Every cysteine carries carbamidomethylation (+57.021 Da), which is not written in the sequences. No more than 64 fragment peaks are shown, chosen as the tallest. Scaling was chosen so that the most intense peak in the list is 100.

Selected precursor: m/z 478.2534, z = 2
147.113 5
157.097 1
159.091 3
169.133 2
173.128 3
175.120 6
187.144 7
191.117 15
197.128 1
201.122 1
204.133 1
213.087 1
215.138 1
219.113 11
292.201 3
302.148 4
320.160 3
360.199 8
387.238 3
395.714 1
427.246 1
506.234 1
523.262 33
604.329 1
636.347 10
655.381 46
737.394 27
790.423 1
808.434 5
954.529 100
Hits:
- FATIYGQR: secure
Modifications: none
Mass error: -0.1 ppm
Bond coverage: 6 of 7
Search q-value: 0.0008
Protein: Probable methylcrotonoyl-CoA carboxylase beta chain, mitochondrial (mccc-2, P34385)
Residues: 404-411
Organism: Caenorhabditis elegans
Observed mass: 954.492 Da
Cleavage: one end was not made by the enzyme
Fragment annotation: 175.120 = y1 | 187.144 = int. TI-CO | 191.117 = a2 | 197.128 = int. TI-H2O | 215.138 = int. TI | 219.113 = b2 | 302.148 = b3-H2O | 320.160 = b3 | 360.199 = y3 | 395.714 = y7-H2O++ | 506.234 = y4-NH3 | 523.262 = y4 | 636.347 = y5 | 737.394 = y6 | 790.423 = y7-H2O | 808.434 = y7

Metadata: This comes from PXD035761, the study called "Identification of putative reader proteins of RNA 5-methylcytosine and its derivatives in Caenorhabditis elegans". Sampled organism(s): Caenorhabditis elegans. Protein cleavage by trypsin. MS/MS acquired on Q Exactive. Fragment m/z values are singly charged equivalents where a charge could be assigned, and as recorded otherwise.